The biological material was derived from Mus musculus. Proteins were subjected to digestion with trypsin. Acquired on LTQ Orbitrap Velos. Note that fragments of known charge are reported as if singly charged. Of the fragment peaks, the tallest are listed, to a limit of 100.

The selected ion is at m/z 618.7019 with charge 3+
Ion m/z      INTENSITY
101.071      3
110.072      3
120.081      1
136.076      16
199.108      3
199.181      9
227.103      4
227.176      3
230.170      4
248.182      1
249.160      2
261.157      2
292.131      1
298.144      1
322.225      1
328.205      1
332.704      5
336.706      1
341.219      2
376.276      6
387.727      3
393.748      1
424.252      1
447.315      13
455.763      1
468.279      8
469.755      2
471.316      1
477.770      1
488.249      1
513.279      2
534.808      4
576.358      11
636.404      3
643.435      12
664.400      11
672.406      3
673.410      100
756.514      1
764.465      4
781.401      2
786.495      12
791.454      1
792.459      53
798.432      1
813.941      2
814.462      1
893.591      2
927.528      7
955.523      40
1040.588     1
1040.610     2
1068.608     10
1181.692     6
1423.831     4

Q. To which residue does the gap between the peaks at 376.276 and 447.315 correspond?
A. The two peaks differ by 71.039; this matches alanine (A), residue mass 71.037.

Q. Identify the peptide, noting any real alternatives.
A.
* (+229.16)-HTPVQYLLPEAK(+229.16) (0.99)

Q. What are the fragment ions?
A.
101.071 → imm Q
110.072 → imm H
136.076 → imm Y
199.108 → internal TP
199.181 → internal LL-CO
227.103 → internal PE
227.176 → internal LL
230.170 → cleaved tag
292.131 → internal QY
328.205 → y4-H2O++
332.704 → b4++
376.276 → y1
387.727 → b5-H2O++
393.748 → y5++
447.315 → y2
468.279 → b2
469.755 → b6-NH3++
488.249 → internal PVQY
534.808 → b7++
576.358 → y3
636.404 → a4
664.400 → b4
673.410 → y4
764.465 → a5
786.495 → y5
792.459 → b5
927.528 → a6
955.523 → b6
1040.610 → a7
1068.608 → b7
1181.692 → b8

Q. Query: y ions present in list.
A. y1, y2, y3, y4 and y5.